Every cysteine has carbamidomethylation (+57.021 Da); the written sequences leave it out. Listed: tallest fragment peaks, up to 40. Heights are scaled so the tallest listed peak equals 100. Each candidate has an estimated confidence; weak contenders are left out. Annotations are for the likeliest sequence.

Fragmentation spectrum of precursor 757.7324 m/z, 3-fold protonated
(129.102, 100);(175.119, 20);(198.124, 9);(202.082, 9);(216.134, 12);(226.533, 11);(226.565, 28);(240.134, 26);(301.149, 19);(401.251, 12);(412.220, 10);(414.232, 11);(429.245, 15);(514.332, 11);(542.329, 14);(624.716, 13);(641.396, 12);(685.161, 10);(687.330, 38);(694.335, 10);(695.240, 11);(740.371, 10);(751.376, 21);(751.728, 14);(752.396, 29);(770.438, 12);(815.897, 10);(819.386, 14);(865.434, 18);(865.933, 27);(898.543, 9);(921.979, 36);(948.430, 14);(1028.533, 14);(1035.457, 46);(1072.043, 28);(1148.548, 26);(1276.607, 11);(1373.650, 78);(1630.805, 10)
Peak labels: 175.119 -> y1 +R, 819.386 -> y6, 948.430 -> y7 +E, 1035.457 -> y8 +S, 1148.548 -> y9 +L, 1276.607 -> y10 +Q, 1373.650 -> y11 +P, 687.330 -> y11^2, 751.376 -> y12^2 +K, 1630.805 -> y13 +E, 815.897 -> y13^2, 865.434 -> y14^2 +V, 921.979 -> y15^2 +I, 1028.533 -> y17^2 +NV, 1072.043 -> y18^2 +S, 216.134 -> b2 +KS, 429.245 -> b4 +NV, 542.329 -> b5 +I, 641.396 -> b6 +V, 770.438 -> b7 +E, 898.543 -> b8 +K, 198.124 -> b2-H2O, 412.220 -> b4-NH3, 401.251 -> a4, 514.332 -> a5, 751.728 -> precursor-H2O^3, 202.082 -> SN internal, 301.149 -> SNV internal, 414.232 -> SNVI internal, 865.933 -> y14^2 M+1
Interpretation: KSNVIVEKPQLSEEEEKER (very high, 99%)
PTMs: none
Formula: C96H163N27O36
Monoisotopic mass: 2270.1754 Da
Intensity explained: 70%
Cleavages seen: 13 of 18
Source protein: Asp23/Gls24 family envelope stress response protein (Ferpe_0903, H9UBX1)
Organism: Fervidobacterium pennivorans

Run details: Species of origin: Fervidobacterium pennivorans DSM 9078. Sample conditions: strain: DSM 9078; genome: CP003260. Enzyme: trypsin. The instrument used was Orbitrap Exploris 480.